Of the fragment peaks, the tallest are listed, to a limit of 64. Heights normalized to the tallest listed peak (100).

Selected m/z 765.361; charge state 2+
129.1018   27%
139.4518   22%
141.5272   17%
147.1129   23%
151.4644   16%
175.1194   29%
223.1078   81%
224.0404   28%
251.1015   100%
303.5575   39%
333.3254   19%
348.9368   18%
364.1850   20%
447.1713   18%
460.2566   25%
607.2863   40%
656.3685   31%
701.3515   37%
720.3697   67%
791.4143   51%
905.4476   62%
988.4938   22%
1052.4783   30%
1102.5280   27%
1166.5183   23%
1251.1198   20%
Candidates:
1. SYLNM[+15.9949]NAIM[+15.9949]DAVR (0.99)
PTMs: oxidation on M5 and oxidation on M9
Intensity explained: 66%
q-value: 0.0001
Protein's organism: Bos taurus
Observed mass: 1528.707 Da
Residues whose order the peaks leave open: S1-Y2, D10-V12
Peak annotations:
| m/z | ion |
|---|---|
| 175.1194 | y1 |
| 223.1078 | a2 |
| 251.1015 | b2 |
| 364.1850 | b3 |
| 460.2566 | y4 |
| 607.2863 | y5 |
| 656.3685 | y6-64 |
| 720.3697 | y6 |
| 791.4143 | y7 |
| 905.4476 | y8 |
| 1052.4783 | y9 |
| 1102.5280 | y10-64 |
| 1166.5183 | y10 |

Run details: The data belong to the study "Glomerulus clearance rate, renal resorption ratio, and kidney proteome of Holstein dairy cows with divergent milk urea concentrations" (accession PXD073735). Organism of origin: Bos taurus. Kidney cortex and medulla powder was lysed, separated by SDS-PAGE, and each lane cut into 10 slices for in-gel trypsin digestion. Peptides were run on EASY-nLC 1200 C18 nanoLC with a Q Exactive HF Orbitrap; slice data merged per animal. Recorded for this sample: strain: German Holstein; material: kidney cortex and medulla; medium: total mixed ration, 15% crude protein. Enzyme: trypsin. For these measurements the instrument was Q Exactive HF.